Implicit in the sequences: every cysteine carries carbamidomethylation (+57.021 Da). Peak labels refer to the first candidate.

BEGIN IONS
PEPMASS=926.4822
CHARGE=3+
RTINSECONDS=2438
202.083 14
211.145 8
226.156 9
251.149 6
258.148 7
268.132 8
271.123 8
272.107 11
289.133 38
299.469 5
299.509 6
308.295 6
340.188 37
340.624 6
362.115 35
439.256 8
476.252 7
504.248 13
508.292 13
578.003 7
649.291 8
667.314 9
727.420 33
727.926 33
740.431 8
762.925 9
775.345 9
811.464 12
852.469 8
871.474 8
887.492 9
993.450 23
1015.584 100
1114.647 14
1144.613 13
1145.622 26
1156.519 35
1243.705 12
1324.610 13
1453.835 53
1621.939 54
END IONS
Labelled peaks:
b2+ 202.083
internal PL 211.145
internal KP 226.156
y2-H2O+ 258.148
internal CK 289.133
internal PLE 340.188
b3+ 362.115
internal PLEV 439.256
internal PSTFA 504.248
y8++ 508.292
internal PSTFAY 667.314
y12++ 727.420
y12++ iso1 727.926
internal PKEKEK 740.431
b7+ 775.345
y14++ 811.464
b9+ 993.450
y8+ 1015.584
y9+ 1114.647
y20++ 1144.613
b10+ 1156.519
y10+ 1243.705
b12+ 1324.610
y12+ 1453.835
y14+ 1621.939
Candidate peptides:
1) SNCKPSTFAYPAPLEVPKEKEKEK (0.90)
Mass error: +5.1 ppm
Share of listed intensity explained: 81%
Cleavages seen: 10 of 23
Protein match: 26S proteasome non-ATPase regulatory subunit 1 (PSMD1, Q99460)
Position in protein: 804-827
Taxon: Homo sapiens
Precursor neutral mass: 2776.425 Da
Order not shown by the fragments: S1-N2, P5-T7, F8-A9, P11-A12, P13-L14, P17-K24

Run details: Organism(s): Homo sapiens. Sample details: material: cultured colon cancer cells; method: Q Exactive LC-MS/MS. The peptides result from digestion with trypsin. Frag. method: HCD.